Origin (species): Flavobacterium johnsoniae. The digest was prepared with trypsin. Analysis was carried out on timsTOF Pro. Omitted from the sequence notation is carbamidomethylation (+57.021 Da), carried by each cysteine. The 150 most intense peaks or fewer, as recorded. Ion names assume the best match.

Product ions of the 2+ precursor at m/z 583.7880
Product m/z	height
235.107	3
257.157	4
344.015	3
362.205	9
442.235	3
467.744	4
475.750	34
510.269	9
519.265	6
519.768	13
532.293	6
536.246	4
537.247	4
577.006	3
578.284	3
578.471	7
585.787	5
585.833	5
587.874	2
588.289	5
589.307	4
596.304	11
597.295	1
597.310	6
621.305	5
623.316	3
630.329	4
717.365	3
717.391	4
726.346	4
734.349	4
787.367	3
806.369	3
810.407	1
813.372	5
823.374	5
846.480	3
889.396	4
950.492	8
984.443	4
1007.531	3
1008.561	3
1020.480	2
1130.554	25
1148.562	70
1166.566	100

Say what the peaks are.
362.205 [y3] | 596.304 [y5] | 950.492 [y8] | 475.750 [y8++] | 519.265 [y9++] | 442.235 [b4] | 734.349 [b6] | 1020.480 [b9] | 578.284 [y5-H2O] | 510.269 [y9-H2O++] | 787.367 [b7-H2O] | 1166.566 [parent] | 597.310 [y5 iso1]

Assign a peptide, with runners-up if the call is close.
ESPKEYASQK [almost certain, 99%]

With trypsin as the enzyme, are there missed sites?
Missed sites: 1, after K4.